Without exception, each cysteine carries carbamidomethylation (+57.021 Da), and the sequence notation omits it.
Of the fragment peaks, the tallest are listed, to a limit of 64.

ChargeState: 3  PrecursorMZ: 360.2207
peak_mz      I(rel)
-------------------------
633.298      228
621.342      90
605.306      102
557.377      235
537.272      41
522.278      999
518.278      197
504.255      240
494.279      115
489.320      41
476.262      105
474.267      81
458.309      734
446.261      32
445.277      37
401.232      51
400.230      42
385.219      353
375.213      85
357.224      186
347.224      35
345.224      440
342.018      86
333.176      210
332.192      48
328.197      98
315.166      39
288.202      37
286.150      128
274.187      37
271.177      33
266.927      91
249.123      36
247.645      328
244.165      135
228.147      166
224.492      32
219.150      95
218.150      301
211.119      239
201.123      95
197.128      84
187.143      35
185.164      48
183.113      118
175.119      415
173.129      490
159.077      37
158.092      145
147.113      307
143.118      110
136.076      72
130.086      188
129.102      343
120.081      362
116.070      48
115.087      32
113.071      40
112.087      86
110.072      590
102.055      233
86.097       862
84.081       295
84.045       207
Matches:
#1 REVHVIGIR - 0.99
Modified residues: none | Elemental formula: C47H83N17O12 | Calculated mass: 1077.6407 Da | Mass error: -0.4 ppm | Backbone bonds with an ion: 7 of 8 | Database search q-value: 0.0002 | Protein's organism: Verticillium dahliae | Cleavage: one end was not made by the enzyme | Order not shown by the fragments: R1-E2
Labelled peaks:
- y1, 175.12
- y2, 288.20
- y3, 345.22
- y4, 458.31
- y5, 557.38
- b2, 286.15
- b3, 385.22
- b4, 522.28
- b5, 621.34
- y1-NH3, 158.09
- y2-NH3, 271.18
- y3-NH3, 328.20
- a3, 357.22
- a4, 494.28
- imm E-H2O, 84.05
- imm L/I, 86.10
- imm E, 102.06
- imm H, 110.07
- imm R-NH3, 112.09

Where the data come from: The analysed material came from Verticillium dahliae JR2. Experimental condition: strain: JR2; material: mycelium; medium: simulated xylem medium; time: 2 days; extract: GFP pull-down eluate. Digested with trypsin. Spectra from Q Exactive HF. Processing: isotope clusters collapsed and converted to charge 1; other peaks left as measured.